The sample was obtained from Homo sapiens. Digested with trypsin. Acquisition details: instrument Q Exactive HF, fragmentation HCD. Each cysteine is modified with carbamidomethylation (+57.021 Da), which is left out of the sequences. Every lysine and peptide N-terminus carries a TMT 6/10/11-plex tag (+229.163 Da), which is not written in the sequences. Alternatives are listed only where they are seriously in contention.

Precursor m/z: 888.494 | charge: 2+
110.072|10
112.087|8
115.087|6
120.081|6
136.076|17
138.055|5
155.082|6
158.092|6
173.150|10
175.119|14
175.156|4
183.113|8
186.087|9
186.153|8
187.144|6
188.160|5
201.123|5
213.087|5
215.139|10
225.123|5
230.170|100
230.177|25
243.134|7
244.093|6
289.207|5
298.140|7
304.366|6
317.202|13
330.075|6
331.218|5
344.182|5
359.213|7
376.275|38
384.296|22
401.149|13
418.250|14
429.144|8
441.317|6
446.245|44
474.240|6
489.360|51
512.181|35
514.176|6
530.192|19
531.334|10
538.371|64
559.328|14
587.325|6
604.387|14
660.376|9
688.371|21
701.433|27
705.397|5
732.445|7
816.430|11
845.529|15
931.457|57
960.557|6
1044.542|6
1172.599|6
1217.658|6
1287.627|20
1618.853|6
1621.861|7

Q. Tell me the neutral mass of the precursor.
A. Computed: 1774.973 Da. Method: (m/z − 1.00728) × 2.

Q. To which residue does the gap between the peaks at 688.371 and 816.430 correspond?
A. Gap of 128.059 observed, consistent with residue mass 128.059 for glutamine (Q).

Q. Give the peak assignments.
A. 376.275 y1; 489.360 y2; 604.387 y3; 732.445 y4; 845.529 y5; 960.557 y6; 1217.658 y8; 317.202 b1; 446.245 b2; 559.328 b3; 688.371 b4; 816.430 b5; 931.457 b6; 1044.542 b7; 1172.599 b8; 1287.627 b9; 289.207 a1; 418.250 a2; 531.334 a3; 660.376 a4; 230.170 tag ion

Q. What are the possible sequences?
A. SEIEQDIQDLK, 99%

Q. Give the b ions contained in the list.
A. b1, b2, b3, b4, b5, b6, b7, b8 and b9.

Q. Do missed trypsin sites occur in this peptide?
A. No missed cleavages.

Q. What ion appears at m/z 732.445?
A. That peak, m/z 732.445, is y4: the last 4 residues (QDLK), charge 1+.

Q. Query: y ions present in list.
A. y1, y2, y3, y4, y5, y6 and y8.